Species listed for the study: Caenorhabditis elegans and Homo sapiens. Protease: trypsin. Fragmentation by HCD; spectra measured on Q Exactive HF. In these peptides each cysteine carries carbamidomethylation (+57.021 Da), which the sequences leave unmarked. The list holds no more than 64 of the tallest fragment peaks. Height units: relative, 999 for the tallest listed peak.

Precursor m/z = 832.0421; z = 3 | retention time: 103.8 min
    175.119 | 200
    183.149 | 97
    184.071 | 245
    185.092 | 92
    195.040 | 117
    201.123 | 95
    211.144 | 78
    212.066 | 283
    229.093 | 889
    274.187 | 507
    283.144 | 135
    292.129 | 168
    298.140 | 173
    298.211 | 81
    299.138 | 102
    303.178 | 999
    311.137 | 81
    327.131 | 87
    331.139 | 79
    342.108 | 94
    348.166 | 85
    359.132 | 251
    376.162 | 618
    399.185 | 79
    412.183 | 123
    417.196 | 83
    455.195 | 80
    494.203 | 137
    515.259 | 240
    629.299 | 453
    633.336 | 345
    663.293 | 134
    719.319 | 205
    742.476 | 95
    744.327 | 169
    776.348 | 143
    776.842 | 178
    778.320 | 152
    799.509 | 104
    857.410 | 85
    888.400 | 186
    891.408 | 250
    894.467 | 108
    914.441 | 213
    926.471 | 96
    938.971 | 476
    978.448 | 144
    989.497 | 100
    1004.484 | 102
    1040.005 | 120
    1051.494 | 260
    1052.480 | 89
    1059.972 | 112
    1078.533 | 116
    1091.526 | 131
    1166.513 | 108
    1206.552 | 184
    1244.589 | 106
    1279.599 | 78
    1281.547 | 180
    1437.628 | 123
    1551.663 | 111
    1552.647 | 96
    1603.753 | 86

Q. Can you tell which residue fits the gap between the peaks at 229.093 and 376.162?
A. The gap is 147.069, which matches phenylalanine (F), residue mass 147.068.

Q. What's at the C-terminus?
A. Arginine (R).

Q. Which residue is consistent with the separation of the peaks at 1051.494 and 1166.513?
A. With a residue mass of 115.027, aspartate (D) matches the gap of 115.019.

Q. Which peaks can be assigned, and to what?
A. 175.119 = y1; 303.178 = y2; 515.259 = y4; 629.299 = y5; 744.327 = y6; 857.410 = y7; 914.441 = y8; 1051.494 = y9; 1166.513 = y10; 1281.547 = y11; 1437.628 = y13; 719.319 = y13(2+); 1551.663 = y14; 776.348 = y14(2+); 978.448 = y17(2+); 1059.972 = y18(2+); 229.093 = b2; 376.162 = b3; 888.400 = y16-NH3(2+); 212.066 = b2-NH3; 359.132 = b3-NH3; 348.166 = a3; 283.144 = int(FY-CO); 292.129 = int(YQ); 299.138 = int(YY-CO); 311.137 = int(FY); 327.131 = int(YY); 455.195 = int(YYQ)

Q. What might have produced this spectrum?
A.
  NNFYYQLNGVDDHGIDNPDQR | 0.99

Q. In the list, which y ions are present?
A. y1, y2, y4, y5, y6, y7, y8, y9, y10, y11, y13, y14, y17 and y18.

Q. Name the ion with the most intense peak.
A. m/z 303.178: y2, the last 2 residues (QR), charge 1+.

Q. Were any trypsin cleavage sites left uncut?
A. Zero.

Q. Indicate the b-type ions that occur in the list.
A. b2 and b3.